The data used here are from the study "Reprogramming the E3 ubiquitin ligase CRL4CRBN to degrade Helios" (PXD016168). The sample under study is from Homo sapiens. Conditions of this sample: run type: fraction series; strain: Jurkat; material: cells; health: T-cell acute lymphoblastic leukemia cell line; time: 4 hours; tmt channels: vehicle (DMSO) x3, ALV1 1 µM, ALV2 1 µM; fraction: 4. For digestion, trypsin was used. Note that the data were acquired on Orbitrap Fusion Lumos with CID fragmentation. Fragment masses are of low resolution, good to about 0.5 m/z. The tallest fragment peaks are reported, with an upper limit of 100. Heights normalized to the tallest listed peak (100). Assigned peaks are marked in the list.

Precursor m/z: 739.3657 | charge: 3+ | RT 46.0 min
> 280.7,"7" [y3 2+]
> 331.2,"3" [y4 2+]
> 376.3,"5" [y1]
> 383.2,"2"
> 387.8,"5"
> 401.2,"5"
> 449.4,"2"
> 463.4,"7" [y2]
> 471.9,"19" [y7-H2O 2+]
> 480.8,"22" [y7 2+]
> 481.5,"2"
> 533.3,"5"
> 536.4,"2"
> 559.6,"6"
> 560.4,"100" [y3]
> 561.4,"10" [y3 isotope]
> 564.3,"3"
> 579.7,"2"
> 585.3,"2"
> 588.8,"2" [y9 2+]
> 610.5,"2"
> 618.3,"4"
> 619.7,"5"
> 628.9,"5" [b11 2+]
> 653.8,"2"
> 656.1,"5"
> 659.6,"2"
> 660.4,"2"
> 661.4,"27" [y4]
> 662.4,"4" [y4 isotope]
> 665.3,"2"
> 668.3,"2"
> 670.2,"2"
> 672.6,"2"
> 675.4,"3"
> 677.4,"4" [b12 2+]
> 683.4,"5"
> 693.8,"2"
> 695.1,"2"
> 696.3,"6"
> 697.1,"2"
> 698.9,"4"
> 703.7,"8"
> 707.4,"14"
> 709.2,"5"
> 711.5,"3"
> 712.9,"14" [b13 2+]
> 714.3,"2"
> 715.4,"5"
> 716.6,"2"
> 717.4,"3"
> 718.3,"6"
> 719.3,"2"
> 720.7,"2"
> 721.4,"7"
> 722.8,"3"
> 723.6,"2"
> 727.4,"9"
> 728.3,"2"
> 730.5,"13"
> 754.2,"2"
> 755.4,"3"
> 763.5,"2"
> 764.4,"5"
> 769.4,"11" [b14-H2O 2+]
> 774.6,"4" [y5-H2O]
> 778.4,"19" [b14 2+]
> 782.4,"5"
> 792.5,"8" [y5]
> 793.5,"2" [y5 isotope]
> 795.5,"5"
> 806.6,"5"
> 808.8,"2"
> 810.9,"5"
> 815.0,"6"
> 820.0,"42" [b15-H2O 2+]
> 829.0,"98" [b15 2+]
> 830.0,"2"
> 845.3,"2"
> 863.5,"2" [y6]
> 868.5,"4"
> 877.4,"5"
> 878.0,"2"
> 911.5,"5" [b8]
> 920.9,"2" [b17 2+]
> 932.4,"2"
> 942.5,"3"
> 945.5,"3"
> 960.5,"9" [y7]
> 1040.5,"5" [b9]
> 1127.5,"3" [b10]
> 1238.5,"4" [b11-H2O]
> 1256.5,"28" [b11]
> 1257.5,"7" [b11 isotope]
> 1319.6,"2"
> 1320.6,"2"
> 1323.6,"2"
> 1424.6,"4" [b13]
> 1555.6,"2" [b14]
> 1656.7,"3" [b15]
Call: TMIVHDDVESEPAMTPSK(tmt)
Certainty: 0.99
Modified residues: a TMT 6/10/11-plex tag on K18; Theoretical neutral mass: 2215.0704 Da; Error: +2.2 ppm; Explained intensity: 66%; Bonds covered: 10 of 17; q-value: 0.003; Precursor neutral mass: 2215.075 Da; Order taken from the database: T1-V8